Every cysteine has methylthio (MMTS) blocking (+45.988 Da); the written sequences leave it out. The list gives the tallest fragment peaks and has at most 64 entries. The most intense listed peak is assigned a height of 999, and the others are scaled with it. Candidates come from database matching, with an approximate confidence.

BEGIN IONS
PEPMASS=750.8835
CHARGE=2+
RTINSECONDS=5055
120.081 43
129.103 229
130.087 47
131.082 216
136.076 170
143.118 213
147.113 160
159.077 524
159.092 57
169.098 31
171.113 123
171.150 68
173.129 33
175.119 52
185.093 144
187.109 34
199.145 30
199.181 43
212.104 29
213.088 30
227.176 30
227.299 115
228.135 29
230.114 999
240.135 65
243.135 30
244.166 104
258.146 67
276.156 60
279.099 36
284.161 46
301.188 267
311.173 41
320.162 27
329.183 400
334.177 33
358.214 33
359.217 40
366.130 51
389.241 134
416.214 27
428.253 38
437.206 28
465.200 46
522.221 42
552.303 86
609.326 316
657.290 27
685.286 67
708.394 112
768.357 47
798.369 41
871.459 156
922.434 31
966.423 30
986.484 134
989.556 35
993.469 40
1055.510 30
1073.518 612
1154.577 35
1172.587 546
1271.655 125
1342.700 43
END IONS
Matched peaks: 129.103 [y1-H2O]; 130.087 [y1-NH3]; 131.082 [a2]; 136.076 [immonium Y]; 143.118 [int. AV-CO]; 147.113 [y1]; 159.077 [b2]; 169.098 [int. VS-H2O]; 171.113 [int. AV]; 171.150 [int. VV-CO]; 187.109 [int. VS]; 199.145 [int. VV]; 212.104 [b3-H2O]; 230.114 [b3]; 243.135 [int. LE]; 258.146 [y2-H2O]; 276.156 [y2]; 279.099 [int. DY]; 301.188 [a4]; 311.173 [b4-H2O]; 320.162 [int. YVG]; 329.183 [b4]; 334.177 [int. GYL]; 366.130 [int. SDY]; 389.241 [y3]; 428.253 [b5]; 465.200 [int. VSDY]; 552.303 [y4]; 609.326 [y5]; 708.394 [y6]; 871.459 [y7]; 986.484 [y8]; 1055.510 [y9-H2O]; 1073.518 [y9]; 1154.577 [y10-H2O]; 1172.587 [y10]; 1271.655 [y11]; 1342.700 [y12]
Candidate: SAAVVSDYVGYLEK, 99%
Chemical formula: C68H105N15O23
Precursor error: +1.1 ppm
Intensity explained: 83%
Specificity: one end was not made by the enzyme
Order taken from the database: S1-A2

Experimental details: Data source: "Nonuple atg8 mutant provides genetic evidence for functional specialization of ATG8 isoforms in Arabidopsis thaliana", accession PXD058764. The biological source of the sample is Arabidopsis thaliana. Sample conditions: strain: Col-0; material: seedlings, 7-day-old; extract: streptavidin pull-down of biotinylated proteins, on-bead trypsin digest. The digestion used trypsin. Peptides were fragmented with HCD and the spectra were recorded on Orbitrap Exploris 480.